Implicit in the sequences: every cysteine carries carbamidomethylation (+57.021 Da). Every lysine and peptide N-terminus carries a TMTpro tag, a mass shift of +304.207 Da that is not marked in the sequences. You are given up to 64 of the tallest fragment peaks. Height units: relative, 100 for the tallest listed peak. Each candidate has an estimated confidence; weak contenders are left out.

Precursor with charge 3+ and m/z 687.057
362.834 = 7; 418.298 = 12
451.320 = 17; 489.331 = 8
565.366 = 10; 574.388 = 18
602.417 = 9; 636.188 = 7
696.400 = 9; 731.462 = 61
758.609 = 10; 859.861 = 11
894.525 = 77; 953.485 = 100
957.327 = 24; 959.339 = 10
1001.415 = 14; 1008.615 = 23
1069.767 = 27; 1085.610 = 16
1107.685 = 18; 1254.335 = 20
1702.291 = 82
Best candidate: LALEYIVPCMNK
Estimated probability: 99%
Modifications: only the fixed ones; Elemental formula: C81[13C]14H157N17[15N]4O24S2; Explained intensity: 51%; Bond coverage: 9 of 11; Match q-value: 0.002; Order not shown by the fragments: I6-V7, P8-C9
Peak assignments:
418.298	b_1
451.320	y_1
489.331	b_2
565.366	y_2
602.417	b_3
696.400	y_3
731.462	b_4
894.525	b_5
953.485	y_5

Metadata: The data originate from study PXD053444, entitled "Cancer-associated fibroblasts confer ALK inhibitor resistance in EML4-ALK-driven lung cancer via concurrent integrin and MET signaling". organism=Homo sapiens. Digestion enzyme: trypsin. Instrument | Q Exactive.